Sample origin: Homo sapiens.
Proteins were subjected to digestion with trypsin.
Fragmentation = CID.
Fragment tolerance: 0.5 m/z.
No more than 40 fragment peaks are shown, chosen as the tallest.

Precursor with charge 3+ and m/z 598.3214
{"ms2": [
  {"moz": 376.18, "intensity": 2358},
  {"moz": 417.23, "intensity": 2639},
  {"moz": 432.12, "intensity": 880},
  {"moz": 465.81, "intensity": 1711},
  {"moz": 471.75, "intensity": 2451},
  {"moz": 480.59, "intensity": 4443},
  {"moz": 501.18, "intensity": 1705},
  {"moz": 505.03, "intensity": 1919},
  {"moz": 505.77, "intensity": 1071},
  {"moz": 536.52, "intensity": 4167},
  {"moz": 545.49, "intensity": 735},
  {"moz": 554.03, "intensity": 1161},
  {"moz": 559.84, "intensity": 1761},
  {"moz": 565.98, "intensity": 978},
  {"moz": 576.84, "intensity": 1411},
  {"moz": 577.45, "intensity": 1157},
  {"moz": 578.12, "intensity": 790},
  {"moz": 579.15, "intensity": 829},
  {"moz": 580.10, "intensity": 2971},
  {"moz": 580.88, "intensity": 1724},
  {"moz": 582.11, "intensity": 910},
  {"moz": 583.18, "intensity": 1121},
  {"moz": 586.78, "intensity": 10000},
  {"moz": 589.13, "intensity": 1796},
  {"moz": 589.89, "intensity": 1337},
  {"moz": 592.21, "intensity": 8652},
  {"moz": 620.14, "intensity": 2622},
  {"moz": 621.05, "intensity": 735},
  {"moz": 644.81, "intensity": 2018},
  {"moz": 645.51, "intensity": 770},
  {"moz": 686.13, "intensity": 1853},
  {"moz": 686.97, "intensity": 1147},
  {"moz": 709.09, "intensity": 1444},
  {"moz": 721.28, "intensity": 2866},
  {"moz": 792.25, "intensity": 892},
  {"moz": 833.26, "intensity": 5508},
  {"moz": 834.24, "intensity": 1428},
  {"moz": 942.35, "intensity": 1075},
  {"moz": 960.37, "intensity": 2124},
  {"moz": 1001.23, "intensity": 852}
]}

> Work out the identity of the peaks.
- y1+, 376.18
- y2+, 505.03
- y3+, 620.14
- y4+, 721.28
- y5+, 792.25
- y6++, 432.12
- y7+, 960.37
- y7++, 480.59
- b4+, 686.13
- b5+, 833.26
- b6++, 465.81
- b7+, 1001.23
- b7++, 501.18
- b8++, 536.52
- b10++, 644.81
- b11++, 709.09
- b9-H2O++, 578.12
- y8++ or b3-H2O+, 554.03
- precursor-H2O+++, 592.21
- y3+ isotope, 621.05
- b5+ isotope, 834.24

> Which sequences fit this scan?
[+229.1629]-DVQNFPAATDEK[+229.1629]
P(correct): 99%

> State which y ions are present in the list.
y1, y2, y3, y4, y5, y6 and y7.